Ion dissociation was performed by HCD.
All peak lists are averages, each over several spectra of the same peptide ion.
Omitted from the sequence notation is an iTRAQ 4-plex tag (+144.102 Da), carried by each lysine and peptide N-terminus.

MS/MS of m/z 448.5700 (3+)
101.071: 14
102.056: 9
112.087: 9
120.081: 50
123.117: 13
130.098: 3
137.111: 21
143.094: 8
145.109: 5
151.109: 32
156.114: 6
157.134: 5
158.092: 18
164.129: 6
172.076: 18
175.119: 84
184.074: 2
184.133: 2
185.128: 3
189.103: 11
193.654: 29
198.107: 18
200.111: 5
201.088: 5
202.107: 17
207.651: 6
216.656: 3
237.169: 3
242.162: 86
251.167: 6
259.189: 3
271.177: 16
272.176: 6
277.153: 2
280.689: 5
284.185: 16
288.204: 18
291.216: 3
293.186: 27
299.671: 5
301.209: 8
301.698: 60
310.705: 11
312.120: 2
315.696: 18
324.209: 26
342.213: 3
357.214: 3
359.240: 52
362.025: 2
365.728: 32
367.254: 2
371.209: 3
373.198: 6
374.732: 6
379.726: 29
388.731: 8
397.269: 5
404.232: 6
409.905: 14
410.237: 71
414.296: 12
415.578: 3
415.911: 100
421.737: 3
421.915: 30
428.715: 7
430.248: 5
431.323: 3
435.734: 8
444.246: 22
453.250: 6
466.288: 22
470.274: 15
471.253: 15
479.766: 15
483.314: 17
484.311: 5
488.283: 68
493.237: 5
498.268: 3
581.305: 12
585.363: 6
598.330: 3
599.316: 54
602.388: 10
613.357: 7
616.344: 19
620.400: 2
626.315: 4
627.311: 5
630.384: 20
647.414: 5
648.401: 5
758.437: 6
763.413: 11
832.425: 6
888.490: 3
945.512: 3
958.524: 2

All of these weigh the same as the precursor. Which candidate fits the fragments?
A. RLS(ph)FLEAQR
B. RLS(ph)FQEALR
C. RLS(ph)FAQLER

B: RLS(ph)FQEALR.

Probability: 99%
Fragment ions:
Q immonium	101.071
E immonium	102.056
R-17 immonium	112.087
F immonium	120.081
cleaved tag	145.109
b1^2	151.109
internal-AL-28	157.134
y1-17	158.092
y1	175.119
internal-AL	185.128
internal-EA	201.088
b2^2	207.651
b3-98^2	242.162
y2-17	271.177
y2-17 M+1	272.176
y2	288.204
y5-18^2	299.671
b1	301.209
b4-98^2	315.696
y3-17	342.213
y3	359.240
b5-98^2	379.726
b2-17	397.269
b2	414.296
precursor-98^3	415.911
b5^2	428.715
b6-98^2	444.246
y4-18	470.274
y4-17	471.253
b7-98^2	479.766
b3-98	483.314
b3-98 M+1	484.311
y4	488.283
b6^2	493.237
y5-18	598.330
y5-17	599.316
y5	616.344
b4-98	630.384
b5-98	758.437
y6	763.413
y7-98	832.425
y8-98	945.512
b7-98	958.524